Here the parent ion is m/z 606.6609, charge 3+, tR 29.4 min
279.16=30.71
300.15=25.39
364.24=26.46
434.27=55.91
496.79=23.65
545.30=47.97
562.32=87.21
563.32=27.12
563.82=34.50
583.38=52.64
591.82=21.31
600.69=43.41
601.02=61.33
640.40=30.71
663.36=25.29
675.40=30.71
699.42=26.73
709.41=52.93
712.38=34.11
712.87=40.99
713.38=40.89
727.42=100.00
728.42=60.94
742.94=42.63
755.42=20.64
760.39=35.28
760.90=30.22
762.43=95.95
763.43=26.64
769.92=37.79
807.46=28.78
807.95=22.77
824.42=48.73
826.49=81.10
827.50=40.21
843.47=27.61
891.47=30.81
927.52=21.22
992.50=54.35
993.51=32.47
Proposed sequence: KVNQIGSVTESIQACKL
Assignment confidence: tentative
Other contenders: KVNQIGSVTESLQACKL - tentative
These differ only by I and L, which have the same mass.
Peak assignments, taking the likeliest candidate: 434.27 (y4), 562.32 (y5), 675.40 (y6), 762.43 (y7), 891.47 (y8), 992.50 (y9), 496.79 (y9^2+), 583.38 (b5), 640.40 (b6), 727.42 (b7), 364.24 (b7^2+), 826.49 (b8), 927.52 (b9), 709.41 (b7-18), 699.42 (a7), 601.02 (p-18^3+), 563.32 (y5 isotope), 763.43 (y7 isotope), 827.50 (b8 isotope), 993.51 (y9 isotope)

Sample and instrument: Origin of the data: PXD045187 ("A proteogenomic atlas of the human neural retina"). Sample from Homo sapiens. Recorded for this sample: material: neural retina; clinical group: healthy (no visual impairment). Cleaved with chymotrypsin. Instrument = timsTOF Pro 2. Fragment m/z values are accurate only to about 0.5.